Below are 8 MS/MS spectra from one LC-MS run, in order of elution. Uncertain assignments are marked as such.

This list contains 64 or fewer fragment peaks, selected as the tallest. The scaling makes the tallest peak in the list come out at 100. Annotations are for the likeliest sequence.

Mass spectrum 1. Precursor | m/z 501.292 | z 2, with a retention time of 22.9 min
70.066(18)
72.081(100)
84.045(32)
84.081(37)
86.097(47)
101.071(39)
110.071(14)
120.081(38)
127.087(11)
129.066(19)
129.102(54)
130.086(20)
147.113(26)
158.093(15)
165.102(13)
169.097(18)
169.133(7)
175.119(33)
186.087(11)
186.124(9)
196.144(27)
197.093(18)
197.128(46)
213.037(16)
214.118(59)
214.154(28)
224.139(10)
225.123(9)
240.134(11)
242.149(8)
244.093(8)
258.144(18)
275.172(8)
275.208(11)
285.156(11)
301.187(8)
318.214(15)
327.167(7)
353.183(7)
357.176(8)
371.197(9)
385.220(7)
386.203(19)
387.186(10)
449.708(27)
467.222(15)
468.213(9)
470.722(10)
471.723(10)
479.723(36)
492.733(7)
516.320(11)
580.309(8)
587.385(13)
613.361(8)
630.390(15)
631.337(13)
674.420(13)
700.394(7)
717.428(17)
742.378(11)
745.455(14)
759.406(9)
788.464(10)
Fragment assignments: {"147.113": "y1 +K", "318.214": "y2 +K[Carbamyl]", "630.390": "y6", "717.428": "y7 +S", "788.464": "y8 +A", "214.118": "b2 +VN", "285.156": "b3 +A", "129.102": "y1-H2O", "130.086": "y1-NH3", "301.187": "y2-NH3", "613.361": "y6-NH3", "700.394": "y7-NH3", "197.093": "b2-NH3", "186.124": "a2", "72.081": "imm V", "84.081": "imm K-NH3", "86.097": "imm L/I"}
Ranking:
1. VNASGAALK[Carbamyl]K (90%)
Calculated mass: 1000.5665 Da
Intensity explained: 38%
Bonds covered: 5 of 9
Taxon: Dreissena polymorpha
Observed mass: 1000.569 Da
Order not shown by the fragments: V1-N2, G5-L8

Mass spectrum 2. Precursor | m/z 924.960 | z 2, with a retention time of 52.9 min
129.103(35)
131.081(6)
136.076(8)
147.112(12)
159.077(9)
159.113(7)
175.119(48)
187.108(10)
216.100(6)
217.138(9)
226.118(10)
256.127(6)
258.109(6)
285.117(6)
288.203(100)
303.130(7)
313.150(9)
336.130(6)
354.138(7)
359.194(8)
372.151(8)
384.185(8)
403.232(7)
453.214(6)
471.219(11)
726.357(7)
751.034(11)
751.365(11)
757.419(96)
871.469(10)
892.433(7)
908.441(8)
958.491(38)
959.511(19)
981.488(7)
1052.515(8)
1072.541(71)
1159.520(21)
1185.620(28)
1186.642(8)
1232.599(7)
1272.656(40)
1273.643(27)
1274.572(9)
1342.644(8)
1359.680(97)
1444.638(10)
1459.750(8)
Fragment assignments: {"175.119": "y1 +R", "288.203": "y2 +L", "403.232": "y3 +D", "757.419": "y7", "871.469": "y8 +N", "958.491": "y9 +S", "1072.541": "y10 +N", "1185.620": "y11 +L", "1272.656": "y12 +S", "1359.680": "y13 +S", "159.077": "b2 +SA", "216.100": "b3 +G", "303.130": "b4 +S", "1342.644": "y13-NH3", "285.117": "b4-H2O", "372.151": "b5-H2O", "471.219": "b6-H2O", "131.081": "a2", "159.113": "int. SV-CO", "187.108": "int. SV"}
Ranking:
1. SAGSSVSSLNSNPGSLDLR isolated at M+1 (99%)
Calculated mass: 1846.9021 Da
Intensity explained: 67%
Bonds covered: 13 of 18
Observed mass: 1847.905 Da (M+1 peak)
Order not shown by the fragments: S1-A2, S5-V6, P13-L16

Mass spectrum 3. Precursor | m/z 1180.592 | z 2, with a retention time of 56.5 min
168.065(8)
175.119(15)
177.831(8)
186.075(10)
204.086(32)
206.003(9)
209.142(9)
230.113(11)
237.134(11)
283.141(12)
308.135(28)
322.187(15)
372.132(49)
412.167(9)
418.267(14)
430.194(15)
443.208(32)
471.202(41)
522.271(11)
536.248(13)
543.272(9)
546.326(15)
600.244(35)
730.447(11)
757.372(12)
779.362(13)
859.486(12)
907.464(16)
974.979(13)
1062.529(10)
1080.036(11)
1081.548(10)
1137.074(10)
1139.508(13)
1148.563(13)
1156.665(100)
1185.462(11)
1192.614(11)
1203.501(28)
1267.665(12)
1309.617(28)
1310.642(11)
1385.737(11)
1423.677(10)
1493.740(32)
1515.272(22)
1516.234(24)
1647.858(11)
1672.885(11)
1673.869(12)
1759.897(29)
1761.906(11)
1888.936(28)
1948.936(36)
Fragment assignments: {"418.267": "y4", "546.326": "y5 +Q", "730.447": "y7 +AI", "859.486": "y8 +E", "1156.665": "y11 +PSI", "1385.737": "y13 +TQ", "1672.885": "y16 +GTE", "1759.897": "y17 +S", "1888.936": "y18 +E", "372.132": "b3 +SM[Oxidation]H", "471.202": "b4 +V", "600.244": "b5 +E", "1203.501": "b11", "1267.665": "y12-NH3", "308.135": "b3-CH4SO", "536.248": "b5-CH4SO", "1185.462": "b11-H2O", "443.208": "a4", "209.142": "int. HV-CO", "230.113": "int. TQ", "237.134": "int. HV"}
Ranking:
1. SM[Oxidation]HVESGTETQPSIEAIQSAIK isolated at M+1 (90%)
Calculated mass: 2358.1373 Da
Intensity explained: 52%
Bonds covered: 10 of 21
Taxon: Dreissena polymorpha
Observed mass: 2359.169 Da (M+1 peak)
Order not shown by the fragments: S1-H3, G7-E9, T10-Q11, P12-I14, A16-I17, S19-K22

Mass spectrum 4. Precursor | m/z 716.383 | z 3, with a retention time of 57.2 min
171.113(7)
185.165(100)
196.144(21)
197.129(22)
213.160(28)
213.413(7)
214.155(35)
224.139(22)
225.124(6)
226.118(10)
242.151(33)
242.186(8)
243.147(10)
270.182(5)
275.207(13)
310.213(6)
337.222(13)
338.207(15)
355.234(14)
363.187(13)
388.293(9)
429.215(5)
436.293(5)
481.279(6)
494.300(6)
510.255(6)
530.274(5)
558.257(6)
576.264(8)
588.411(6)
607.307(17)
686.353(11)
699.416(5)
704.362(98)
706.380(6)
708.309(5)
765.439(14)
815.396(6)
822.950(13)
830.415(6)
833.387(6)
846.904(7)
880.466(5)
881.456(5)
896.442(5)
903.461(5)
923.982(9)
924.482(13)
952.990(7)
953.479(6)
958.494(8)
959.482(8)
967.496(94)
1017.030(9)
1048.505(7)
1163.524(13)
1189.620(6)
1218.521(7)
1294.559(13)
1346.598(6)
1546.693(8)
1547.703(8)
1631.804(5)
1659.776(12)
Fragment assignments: {"275.207": "y2 +KK", "388.293": "y3 +L", "588.411": "y5 +SL", "765.439": "y14^2", "822.950": "y15^2 +D", "880.466": "y16^2 +D", "923.982": "y17^2 +S", "967.496": "y18^2 +S", "1017.030": "y19^2 +V", "213.160": "b2 +LV", "958.494": "y18-H2O^2", "185.165": "a2", "924.482": "y17^2 isotope"}
Ranking:
1. LVSSDDVGRDEASVQSLLKK isolated at M+1 (90%)
Calculated mass: 2145.1277 Da
Intensity explained: 36%
Bonds covered: 9 of 19
Taxon: Dreissena polymorpha
Observed mass: 2146.127 Da (M+1 peak)
Order not shown by the fragments: V7-Q15, S16-L17

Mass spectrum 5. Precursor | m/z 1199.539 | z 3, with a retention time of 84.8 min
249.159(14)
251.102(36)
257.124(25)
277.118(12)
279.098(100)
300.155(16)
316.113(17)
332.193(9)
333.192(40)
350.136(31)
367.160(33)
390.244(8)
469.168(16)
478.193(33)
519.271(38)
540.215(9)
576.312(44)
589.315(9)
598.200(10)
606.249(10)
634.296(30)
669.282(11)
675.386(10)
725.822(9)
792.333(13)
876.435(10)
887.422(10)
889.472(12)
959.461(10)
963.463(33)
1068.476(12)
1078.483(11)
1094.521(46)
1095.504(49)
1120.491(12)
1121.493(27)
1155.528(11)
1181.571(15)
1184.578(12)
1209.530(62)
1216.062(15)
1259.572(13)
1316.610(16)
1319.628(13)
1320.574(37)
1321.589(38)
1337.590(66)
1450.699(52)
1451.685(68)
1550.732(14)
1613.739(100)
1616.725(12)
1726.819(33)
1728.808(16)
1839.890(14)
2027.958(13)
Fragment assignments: {"333.192": "y2 +WK", "519.271": "y3 +W", "634.296": "y4 +D", "876.435": "y6 +NK", "963.463": "y7 +S", "1094.521": "y8 +M", "1209.530": "y9 +D", "1337.590": "y10 +Q", "1613.739": "y12 +YI", "1726.819": "y13 +L", "1839.890": "y14 +L", "1216.062": "y19^2", "1259.572": "y20^2 +S", "279.098": "b2 +YD", "350.136": "b3 +A", "478.193": "b4 +Q", "606.249": "b5 +Q", "1320.574": "y10-NH3", "251.102": "a2", "257.124": "int. QQ", "277.118": "int. FE", "300.155": "int. GEL", "316.113": "int. EEG", "1321.589": "y10-NH3 isotope"}
Ranking:
1. YDAQQNDELSFEEGELLYIQDMSNKDWWK isolated at M+2 (85%)
2. YDAQQN[Deamidated]DELSFEEGELLYIQDMSNKDWWK isolated at M+1 (10%)
Calculated mass: 3593.5933 Da
Intensity explained: 60%
Bonds covered: 17 of 28
Taxon: Dreissena polymorpha
Observed mass: 3595.595 Da (M+2 peak)
Order not shown by the fragments: Y1-D2, N6-L9, F11-E15, Y18-I19, N24-K25, W28-K29

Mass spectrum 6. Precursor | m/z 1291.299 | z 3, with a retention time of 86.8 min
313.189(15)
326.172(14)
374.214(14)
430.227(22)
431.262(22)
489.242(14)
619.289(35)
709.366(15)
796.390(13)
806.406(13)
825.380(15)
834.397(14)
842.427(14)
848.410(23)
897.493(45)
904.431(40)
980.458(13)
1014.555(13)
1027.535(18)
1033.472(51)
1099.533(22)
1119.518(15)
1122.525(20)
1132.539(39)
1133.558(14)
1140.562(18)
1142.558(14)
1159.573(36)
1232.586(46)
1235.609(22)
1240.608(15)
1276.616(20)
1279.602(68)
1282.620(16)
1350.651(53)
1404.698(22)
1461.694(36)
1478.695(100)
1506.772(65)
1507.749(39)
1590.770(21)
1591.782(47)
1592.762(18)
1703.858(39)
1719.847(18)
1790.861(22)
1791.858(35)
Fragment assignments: {"904.431": "y7", "1033.472": "y8 +E", "1132.539": "y9 +V", "1279.602": "y10 +F", "1350.651": "y11 +A", "1478.695": "y12 +Q", "1591.782": "y13 +L", "796.390": "y13^2", "1719.847": "y14 +Q", "1790.861": "y15 +A", "1461.694": "y12-NH3", "326.172": "b3-NH3", "1122.525": "b10-NH3", "1235.609": "b11-NH3", "1592.762": "b14-H2O", "313.189": "int. QIA", "1791.858": "y15 isotope"}
Ranking:
1. QLTETAMHNLLENDVEQIAQLQAFVEAQTEYHR isolated at M+2 (65%)
2. QLTETAMHN[Deamidated]LLENDVEQIAQLQAFVEAQTEYHR isolated at M+1 (10%)
3. Q[Deamidated]LTETAMHNLLENDVEQIAQLQAFVEAQTEYHR isolated at M+1 (5%)
4. QLTETAMHNLLEN[Deamidated]DVEQIAQLQAFVEAQTEYHR isolated at M+1 (5%)
Taxon: Dreissena polymorpha
Observed mass: 3870.875 Da (M+2 peak)

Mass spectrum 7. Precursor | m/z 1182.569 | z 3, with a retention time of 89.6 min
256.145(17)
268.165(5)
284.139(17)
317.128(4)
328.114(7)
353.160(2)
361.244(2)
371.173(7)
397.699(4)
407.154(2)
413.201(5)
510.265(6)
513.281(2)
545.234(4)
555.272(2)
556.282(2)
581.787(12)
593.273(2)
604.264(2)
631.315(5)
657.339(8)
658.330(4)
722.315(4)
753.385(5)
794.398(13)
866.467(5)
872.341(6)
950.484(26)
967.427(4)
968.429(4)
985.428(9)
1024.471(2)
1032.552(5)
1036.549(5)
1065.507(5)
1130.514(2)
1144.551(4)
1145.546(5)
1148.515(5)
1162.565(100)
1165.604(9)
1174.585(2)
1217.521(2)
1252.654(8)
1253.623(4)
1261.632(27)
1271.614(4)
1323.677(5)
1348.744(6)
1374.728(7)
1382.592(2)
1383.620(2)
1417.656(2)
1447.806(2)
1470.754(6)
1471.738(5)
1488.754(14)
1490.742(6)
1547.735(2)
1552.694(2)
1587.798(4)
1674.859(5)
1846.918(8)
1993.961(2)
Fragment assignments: {"950.484": "y7", "1065.507": "y8 +D", "1162.565": "y9 +P", "581.787": "y9^2", "1261.632": "y10 +V", "631.315": "y10^2", "1374.728": "y11 +L", "753.385": "y12^2 +M", "1144.551": "y9-H2O", "1145.546": "y9-NH3", "1488.754": "y12-NH3", "967.427": "b17-NH3^2", "1547.735": "b27-NH3^2"}
Ranking:
1. WAKTQPGYPGQIDC[Carbamidomethyl]ANYSMLVPDLQYNQER isolated at M+3 (55%)
2. WAKTQPGYPGQIDC[Carbamidomethyl]ANYSMLPVDLQYNQER isolated at M+3 (5%)
Observed mass: 3544.685 Da (M+3 peak)

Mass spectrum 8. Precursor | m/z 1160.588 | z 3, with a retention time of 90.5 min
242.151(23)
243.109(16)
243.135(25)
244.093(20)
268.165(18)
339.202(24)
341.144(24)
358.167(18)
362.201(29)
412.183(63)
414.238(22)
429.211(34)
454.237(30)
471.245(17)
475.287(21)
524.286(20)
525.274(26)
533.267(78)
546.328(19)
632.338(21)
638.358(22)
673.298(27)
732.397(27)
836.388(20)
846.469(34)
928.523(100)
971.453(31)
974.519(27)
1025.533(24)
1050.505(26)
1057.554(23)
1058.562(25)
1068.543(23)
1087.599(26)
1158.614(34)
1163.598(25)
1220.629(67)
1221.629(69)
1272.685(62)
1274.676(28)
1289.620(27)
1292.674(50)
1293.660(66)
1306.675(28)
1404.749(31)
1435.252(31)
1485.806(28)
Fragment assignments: {"533.267": "y5", "632.338": "y6 +V", "846.469": "y8 +TI", "974.519": "y9 +Q", "1087.599": "y10 +L", "1272.685": "y12 +NA", "1058.562": "y19^2", "358.167": "y3-NH3", "429.211": "y4-NH3", "471.245": "int. DLIE"}
Ranking:
1. GMIWNSDLIEAMELQNLM[Oxidation]VNALQTIVSAEAR isolated at M+3 (30%)
2. GMIWNSDLIEAM[Oxidation]ELQNLMVNALQTIVSAEAR isolated at M+3 (15%)
3. GM[Oxidation]IWNSDLIEAMELQNLMVNALQTIVSAEAR isolated at M+3 (15%)
Observed mass: 3478.742 Da (M+3 peak)

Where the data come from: Material from Dreissena polymorpha was analysed. Proteogenomic study of zebra mussel hemolymph combining RNA-seq-derived protein databases with shotgun proteomics to discover immune proteins in hemocytes and plasma. Four hemolymph-derived protein samples were analysed. Enzyme used for proteolysis: trypsin. Acquisition instrument: Q Exactive.